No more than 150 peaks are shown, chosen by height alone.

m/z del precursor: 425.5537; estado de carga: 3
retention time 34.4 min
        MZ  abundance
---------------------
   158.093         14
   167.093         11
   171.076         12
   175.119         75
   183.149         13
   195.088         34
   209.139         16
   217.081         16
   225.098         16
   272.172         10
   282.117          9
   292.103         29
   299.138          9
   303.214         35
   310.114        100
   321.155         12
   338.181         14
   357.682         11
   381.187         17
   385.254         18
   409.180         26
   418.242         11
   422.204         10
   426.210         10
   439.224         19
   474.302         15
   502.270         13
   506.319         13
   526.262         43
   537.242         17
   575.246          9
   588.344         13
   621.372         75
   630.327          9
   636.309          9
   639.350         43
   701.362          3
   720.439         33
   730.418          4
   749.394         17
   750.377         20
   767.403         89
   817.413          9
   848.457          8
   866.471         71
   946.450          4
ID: VN[Deamidated]GHVQLSTYR (prob. 0.95)
PTMs: deamidation on N2 | Elemental formula: C55H87N17O18 | Monoisotopic mass: 1273.6415 Da | Explained intensity: 61% | Backbone bonds with an ion: 8 of 10 | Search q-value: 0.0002 | Source protein: Complement component C9 (c9, A0A1S3LT49) | Species: Salmo salar | Order taken from the database: V1-G3
Fragment annotation: 158.093 y1-NH3, 167.093 internal GH-CO, 175.119 y1, 195.088 internal GH, 310.114 internal N[Deamidated]GH, 321.155 y2-NH3, 338.181 y2, 381.187 a4, 409.180 b4, 422.204 y3-NH3, 439.224 y3, 502.270 y8^2+, 526.262 y4, 636.309 b6, 639.350 y5, 749.394 b7, 750.377 y6-NH3, 767.403 y6, 848.457 y7-H2O, 866.471 y7

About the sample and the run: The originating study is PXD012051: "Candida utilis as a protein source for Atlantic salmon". In terms of species, the sample is from Salmo salar. The peptides result from digestion with trypsin. Analysis was carried out on Q Exactive.